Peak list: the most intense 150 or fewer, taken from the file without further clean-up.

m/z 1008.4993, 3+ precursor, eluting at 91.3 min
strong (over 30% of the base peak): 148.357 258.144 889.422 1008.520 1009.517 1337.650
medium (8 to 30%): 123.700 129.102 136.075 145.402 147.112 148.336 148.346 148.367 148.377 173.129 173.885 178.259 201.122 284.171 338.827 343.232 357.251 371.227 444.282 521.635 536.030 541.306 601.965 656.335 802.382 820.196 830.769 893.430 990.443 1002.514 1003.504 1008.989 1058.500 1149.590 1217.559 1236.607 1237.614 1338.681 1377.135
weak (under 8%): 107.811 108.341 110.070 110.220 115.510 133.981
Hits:
1. TVGLPGSSNTTNSIAASQTSFISENDSPLK	90%
Modified residues: none; Calculated monoisotopic mass: 3022.4731 Da; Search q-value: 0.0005; Neutral mass: 3022.476 Da
Fragment ions:
y1 147.11
y3 357.25
y4 444.28
y7 802.38
y8 889.42
y9 1002.51
y10 1149.59
y11 1236.61
y12 1337.65
b2 201.12
b3 258.14
b4 371.23
y1-H2O 129.10
y5-H2O 541.31
y6-NH3 656.34
a2 173.13
a4 343.23
y11 isotope 1237.61

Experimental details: Proteolysis was carried out with trypsin. Peptides were fragmented with HCD.